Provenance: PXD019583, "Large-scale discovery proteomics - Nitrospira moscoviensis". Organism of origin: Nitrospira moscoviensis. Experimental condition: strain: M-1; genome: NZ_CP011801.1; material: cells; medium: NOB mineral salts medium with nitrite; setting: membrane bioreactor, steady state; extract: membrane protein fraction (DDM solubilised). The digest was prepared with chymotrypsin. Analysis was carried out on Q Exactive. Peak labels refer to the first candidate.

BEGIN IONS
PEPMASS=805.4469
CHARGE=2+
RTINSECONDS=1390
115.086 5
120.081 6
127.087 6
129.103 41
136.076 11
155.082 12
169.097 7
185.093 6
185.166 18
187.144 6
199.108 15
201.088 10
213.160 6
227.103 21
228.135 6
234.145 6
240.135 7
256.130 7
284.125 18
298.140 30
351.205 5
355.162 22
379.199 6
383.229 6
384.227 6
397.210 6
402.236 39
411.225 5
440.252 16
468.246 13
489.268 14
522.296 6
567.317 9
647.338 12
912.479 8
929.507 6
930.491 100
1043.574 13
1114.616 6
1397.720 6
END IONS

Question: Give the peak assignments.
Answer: 234.145 [y(2)], 402.236 [y(4)], 489.268 [y(5)], 647.338 [y(7)], 930.491 [y(10)], 1043.574 [y(11)], 522.296 [y(11)^2], 1114.616 [y(12)], 1397.720 [y(15)], 213.160 [b(2)], 567.317 [b(6)], 129.103 [y(1)-H2O], 384.227 [y(4)-H2O], 912.479 [y(10)-H2O], 185.166 [a(2)], 127.087 [GP-CO internal], 155.082 [GP internal], 169.097 [PA internal], 185.093 [PS internal], 199.108 [PE-CO internal], 201.088 [EA internal], 227.103 [PE internal], 256.130 [ASP internal], 284.125 [GPE internal], 298.140 [PEA internal], 355.162 [GPEA internal], 397.210 [LGPE internal], 411.225 [PEAL internal]

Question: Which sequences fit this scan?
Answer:
#1 VLGPEALPSVSASPASK, 0.99

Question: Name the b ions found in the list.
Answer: b2 and b6.

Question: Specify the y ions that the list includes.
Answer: y2, y4, y5, y7, y10, y11, y12 and y15.

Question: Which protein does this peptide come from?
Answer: Lipoprotein (NITMOv2_3791, A0A0K2GGW7), residues 124 to 140.